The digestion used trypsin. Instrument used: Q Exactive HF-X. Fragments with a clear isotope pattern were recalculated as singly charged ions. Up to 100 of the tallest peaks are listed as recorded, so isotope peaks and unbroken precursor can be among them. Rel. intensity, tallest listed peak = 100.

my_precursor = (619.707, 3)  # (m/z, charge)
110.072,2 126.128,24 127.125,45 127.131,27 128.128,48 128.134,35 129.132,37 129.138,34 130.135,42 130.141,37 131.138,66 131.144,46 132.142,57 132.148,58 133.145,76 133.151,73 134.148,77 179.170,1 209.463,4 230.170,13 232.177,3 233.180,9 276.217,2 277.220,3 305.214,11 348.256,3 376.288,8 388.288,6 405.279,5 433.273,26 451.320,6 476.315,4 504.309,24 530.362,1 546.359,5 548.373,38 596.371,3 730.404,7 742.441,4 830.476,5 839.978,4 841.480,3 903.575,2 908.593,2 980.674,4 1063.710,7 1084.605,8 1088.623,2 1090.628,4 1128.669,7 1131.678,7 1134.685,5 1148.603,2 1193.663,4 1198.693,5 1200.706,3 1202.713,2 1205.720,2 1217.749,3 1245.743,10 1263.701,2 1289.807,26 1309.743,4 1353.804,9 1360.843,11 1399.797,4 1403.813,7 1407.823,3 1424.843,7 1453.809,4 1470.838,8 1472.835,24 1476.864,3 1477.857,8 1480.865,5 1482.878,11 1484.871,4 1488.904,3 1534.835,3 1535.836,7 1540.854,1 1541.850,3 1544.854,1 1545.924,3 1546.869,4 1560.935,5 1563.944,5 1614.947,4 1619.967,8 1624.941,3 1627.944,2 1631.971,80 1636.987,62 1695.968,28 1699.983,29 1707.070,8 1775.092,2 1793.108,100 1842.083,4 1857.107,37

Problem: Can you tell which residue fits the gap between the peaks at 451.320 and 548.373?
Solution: Observed difference: 97.053. Matching residue: proline (P). Residue mass: 97.053.

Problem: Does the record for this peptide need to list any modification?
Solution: Yep: a TMTpro tag on the N-terminus, oxidation on M5, a TMTpro tag on K6 and a TMTpro tag on K8.

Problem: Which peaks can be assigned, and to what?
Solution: 451.32 = y1, 548.37 = y2, 980.67 = y3, 1353.80 = y6, 1424.84 = y7, 433.27 = b1, 504.31 = b2, 730.40 = b4, 1309.74 = b6, 530.36 = y2-H2O, 1063.71 = y4-CH4SO, 1289.81 = y6-CH4SO, 1360.84 = y7-CH4SO, 1407.82 = y7-NH3, 1245.74 = b6-CH4SO, 405.28 = a1, 476.32 = a2, 1857.11 = precursor, 305.21 = whole tag, 126.13 = reporter, 127.13 = reporter, 127.13 = reporter, 128.13 = reporter, 128.13 = reporter, 129.13 = reporter, 129.14 = reporter, 130.14 = reporter, 130.14 = reporter, 131.14 = reporter, 131.14 = reporter, 132.14 = reporter, 132.15 = reporter, 133.15 = reporter, 133.15 = reporter, 134.15 = reporter

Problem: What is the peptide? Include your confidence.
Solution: (+304.21)-QAPEM(+15.99)K(+304.21)PK(+304.21)
How sure: very strong, 99%

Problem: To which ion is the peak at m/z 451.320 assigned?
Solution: m/z 451.320 is labelled y1, which refers to the last residue (K), charge 1+.